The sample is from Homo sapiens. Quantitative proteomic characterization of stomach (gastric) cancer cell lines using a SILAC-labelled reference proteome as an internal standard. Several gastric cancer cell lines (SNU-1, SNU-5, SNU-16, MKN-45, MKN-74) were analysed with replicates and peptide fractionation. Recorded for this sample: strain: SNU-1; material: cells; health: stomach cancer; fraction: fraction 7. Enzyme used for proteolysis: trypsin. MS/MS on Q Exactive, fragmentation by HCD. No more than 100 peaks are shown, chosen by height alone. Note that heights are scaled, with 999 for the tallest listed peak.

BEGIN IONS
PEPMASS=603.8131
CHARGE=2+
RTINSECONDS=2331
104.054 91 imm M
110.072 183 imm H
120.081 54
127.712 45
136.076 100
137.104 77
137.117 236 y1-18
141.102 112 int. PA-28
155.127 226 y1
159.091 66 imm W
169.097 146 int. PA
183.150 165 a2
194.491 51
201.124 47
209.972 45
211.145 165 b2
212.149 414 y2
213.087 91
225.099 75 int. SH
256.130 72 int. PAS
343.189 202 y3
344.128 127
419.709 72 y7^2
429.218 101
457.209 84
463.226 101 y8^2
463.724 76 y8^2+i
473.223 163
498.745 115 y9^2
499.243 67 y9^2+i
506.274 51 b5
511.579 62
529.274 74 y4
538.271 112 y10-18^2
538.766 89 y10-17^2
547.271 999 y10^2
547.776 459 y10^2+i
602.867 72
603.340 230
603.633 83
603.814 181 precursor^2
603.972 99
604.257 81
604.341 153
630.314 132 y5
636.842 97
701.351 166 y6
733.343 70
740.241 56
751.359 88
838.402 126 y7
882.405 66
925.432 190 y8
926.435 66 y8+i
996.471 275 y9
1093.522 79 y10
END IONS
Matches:
1. LPASHATWMGK(+8.01) (prob. 99%)
Mods: a heavy SILAC label on K11
Chemical formula: C48[13C]6H83N13[15N]2O14S
Precursor mass error: +0.8 ppm
Share of listed intensity explained: 72%
Bond coverage: 10 of 10
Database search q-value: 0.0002
Precursor neutral mass: 1205.612 Da
Residues whose order the peaks leave open: none